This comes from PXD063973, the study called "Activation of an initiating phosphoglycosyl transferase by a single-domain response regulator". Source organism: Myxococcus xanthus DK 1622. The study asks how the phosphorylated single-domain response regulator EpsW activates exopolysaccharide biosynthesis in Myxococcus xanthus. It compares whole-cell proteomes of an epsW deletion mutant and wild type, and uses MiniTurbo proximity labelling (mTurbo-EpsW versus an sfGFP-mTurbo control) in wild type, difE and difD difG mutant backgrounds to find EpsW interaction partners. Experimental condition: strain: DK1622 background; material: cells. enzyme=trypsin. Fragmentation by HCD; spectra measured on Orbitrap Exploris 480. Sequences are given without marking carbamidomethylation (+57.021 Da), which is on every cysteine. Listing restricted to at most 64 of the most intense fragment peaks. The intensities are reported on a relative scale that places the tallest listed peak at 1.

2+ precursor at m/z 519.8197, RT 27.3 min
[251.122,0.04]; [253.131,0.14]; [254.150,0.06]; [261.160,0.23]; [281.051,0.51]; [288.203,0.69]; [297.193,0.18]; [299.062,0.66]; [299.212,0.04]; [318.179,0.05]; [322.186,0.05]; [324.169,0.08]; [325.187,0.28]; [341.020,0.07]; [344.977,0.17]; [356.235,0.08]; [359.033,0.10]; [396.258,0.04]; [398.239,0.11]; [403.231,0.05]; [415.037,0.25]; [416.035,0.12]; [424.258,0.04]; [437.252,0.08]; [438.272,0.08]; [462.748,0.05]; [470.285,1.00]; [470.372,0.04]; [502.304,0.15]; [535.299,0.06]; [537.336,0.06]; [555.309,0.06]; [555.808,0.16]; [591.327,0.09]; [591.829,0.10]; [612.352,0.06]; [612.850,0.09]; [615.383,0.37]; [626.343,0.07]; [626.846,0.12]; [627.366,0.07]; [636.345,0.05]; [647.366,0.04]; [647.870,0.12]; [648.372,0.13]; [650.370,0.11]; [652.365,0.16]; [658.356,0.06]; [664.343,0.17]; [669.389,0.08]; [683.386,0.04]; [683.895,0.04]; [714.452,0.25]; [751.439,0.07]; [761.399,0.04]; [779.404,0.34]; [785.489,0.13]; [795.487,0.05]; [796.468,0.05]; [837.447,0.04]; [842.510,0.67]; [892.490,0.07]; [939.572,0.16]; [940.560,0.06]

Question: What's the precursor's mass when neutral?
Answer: The neutral mass is 1037.625 Da, from (m/z − 1.00728) × 2.

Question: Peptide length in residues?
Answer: Residues: 10.

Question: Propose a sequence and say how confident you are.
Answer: VPGAVLVDLR
Reliability: 99%

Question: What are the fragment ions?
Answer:
254.150 b3
288.203 y2
297.193 a4
325.187 b4
396.258 a5
403.231 y3
424.258 b5
438.272 internal PGAVL
470.285 y9²⁺
502.304 y4
537.336 b6
615.383 y5
714.452 y6
751.439 b8
785.489 y7
842.510 y8
939.572 y9